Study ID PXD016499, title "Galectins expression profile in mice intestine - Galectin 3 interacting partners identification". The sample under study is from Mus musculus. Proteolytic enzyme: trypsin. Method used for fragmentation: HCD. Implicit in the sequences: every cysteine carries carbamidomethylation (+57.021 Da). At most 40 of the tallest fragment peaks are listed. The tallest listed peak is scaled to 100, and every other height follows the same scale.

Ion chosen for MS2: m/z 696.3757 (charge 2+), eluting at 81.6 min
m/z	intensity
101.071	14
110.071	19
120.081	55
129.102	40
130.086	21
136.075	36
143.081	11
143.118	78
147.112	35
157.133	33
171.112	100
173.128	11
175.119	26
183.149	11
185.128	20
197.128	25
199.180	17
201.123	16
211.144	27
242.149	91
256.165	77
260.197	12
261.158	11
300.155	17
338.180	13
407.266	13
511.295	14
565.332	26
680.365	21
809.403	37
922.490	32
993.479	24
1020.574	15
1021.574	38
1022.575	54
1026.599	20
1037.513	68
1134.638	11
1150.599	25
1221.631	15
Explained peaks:
  147.112 y1
  260.197 y2
  407.266 y3
  565.332 y5
  680.365 y6
  809.403 y7
  922.490 y8
  1037.513 y9
  1150.599 y10
  1221.631 y11
  171.112 b2
  242.149 b3
  129.102 y1-H2O
  130.086 y1-NH3
  143.118 a2
  157.133 internal-LA-CO
  185.128 internal-LA
  261.158 internal-FI
  300.155 internal-ALD
  120.081 immonium F
Interpretation: GLALDLEDGTFIK, high
Elemental formula: C63H102N14O21 | Calculated monoisotopic mass: 1390.7344 Da | Error: +1.8 ppm | Cleavages seen: 10 of 12 | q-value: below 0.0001 | From protein: 5'-nucleotidase domain-containing protein 1 (Nt5dc1, Q8C5P5) | Location: 65-77 | Protein's organism: Mus musculus | Neutral mass: 1390.737 Da